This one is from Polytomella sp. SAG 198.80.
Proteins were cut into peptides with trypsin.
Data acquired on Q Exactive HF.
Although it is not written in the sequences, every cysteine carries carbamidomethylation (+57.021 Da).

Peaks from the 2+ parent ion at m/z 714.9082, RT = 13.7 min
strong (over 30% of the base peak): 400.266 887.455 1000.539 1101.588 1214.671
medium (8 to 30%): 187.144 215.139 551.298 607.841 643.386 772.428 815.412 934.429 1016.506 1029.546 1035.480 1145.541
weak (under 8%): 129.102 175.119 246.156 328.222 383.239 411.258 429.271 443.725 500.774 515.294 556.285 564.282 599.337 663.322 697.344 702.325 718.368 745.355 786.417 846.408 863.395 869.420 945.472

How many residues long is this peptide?
12 residues long.

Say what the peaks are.
175.119 y1+ +R
400.266 y3+ +PK
515.294 y4+ +D
643.386 y5+ +K
772.428 y6+ +E
887.455 y7+ +D
1000.539 y8+ +L
500.774 y8++
1101.588 y9+ +T
551.298 y9++
1214.671 y10+ +L
607.841 y10++
215.139 b2+ +TL
328.222 b3+ +L
429.271 b4+ +T
786.417 b7+ +LDE
1029.546 b9+ +KD
383.239 y3-NH3+
411.258 b4-H2O+
187.144 a2+

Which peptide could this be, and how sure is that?
TLLTLDEKDPKR - 0.99

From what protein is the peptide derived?
40S ribosomal protein S9 (PPAR00522_LOCUS22272, A0A7S0YU52, Polytomella parva), residues 60 to 71; the same sequence is also encoded elsewhere (other genes: 1).

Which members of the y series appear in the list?
y1, y3, y4, y5, y6, y7, y8, y9 and y10.